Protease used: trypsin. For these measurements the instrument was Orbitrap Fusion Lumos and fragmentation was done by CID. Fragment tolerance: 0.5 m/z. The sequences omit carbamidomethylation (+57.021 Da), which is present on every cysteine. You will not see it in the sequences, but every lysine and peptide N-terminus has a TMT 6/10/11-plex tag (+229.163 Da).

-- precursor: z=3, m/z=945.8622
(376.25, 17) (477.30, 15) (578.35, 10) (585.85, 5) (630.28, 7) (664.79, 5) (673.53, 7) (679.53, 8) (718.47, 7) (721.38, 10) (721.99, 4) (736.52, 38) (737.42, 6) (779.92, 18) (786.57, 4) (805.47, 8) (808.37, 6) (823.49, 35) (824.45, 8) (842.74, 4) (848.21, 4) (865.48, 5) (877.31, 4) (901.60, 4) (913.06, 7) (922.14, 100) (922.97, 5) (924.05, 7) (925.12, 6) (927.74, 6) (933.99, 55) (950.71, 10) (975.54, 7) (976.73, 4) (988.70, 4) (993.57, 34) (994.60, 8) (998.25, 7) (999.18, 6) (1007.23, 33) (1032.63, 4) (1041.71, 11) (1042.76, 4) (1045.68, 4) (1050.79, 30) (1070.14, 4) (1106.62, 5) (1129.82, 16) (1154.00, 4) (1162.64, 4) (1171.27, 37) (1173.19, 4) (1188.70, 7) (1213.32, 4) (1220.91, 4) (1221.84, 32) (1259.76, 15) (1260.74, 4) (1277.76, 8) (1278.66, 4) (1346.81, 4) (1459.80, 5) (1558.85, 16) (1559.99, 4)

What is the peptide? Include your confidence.
ALGSDLDSSLASLVGNLGISGTTTK
Probability correct: 0.99

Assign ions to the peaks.
376.25 → y(1)
477.30 → y(2)
578.35 → y(3)
673.53 → b(5)
679.53 → y(4)
718.47 → y(5)-H2O
721.38 → b(13)-H2O 2+
736.52 → y(5)
737.42 → y(5) iso1
779.92 → b(14) 2+
786.57 → b(6)
805.47 → y(6)-H2O
808.37 → b(15) 2+
823.49 → y(6)
865.48 → b(16) 2+
901.60 → b(7)
913.06 → b(17)-H2O 2+
922.14 → b(17) 2+
950.71 → b(18) 2+
975.54 → y(8)-H2O
976.73 → y(8)-H2O iso1
993.57 → y(8)
994.60 → y(8) iso1
998.25 → b(19)-H2O 2+
1007.23 → b(19) 2+
1041.71 → b(20)-H2O 2+
1050.79 → b(20) 2+
1070.14 → b(21)-H2O 2+
1106.62 → y(9)
1129.82 → b(22) 2+
1171.27 → b(23)-H2O 2+
1188.70 → b(10)
1221.84 → b(24)-H2O 2+
1259.76 → b(11) or y(11)-H2O
1277.76 → y(11)
1278.66 → y(11) iso1
1346.81 → b(12)
1459.80 → b(13)
1558.85 → b(14)
1559.99 → b(14) iso1

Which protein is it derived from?
Clathrin coat assembly protein AP180 (SNAP91, O60641), residues 752 to 776.

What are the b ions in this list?
b5, b6, b7, b10, b12, b13, b14, b15, b16, b17, b18, b19, b20 and b22.

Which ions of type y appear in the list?
y1, y2, y3, y4, y5, y6, y8, y9 and y11.

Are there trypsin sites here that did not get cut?
No missed sites.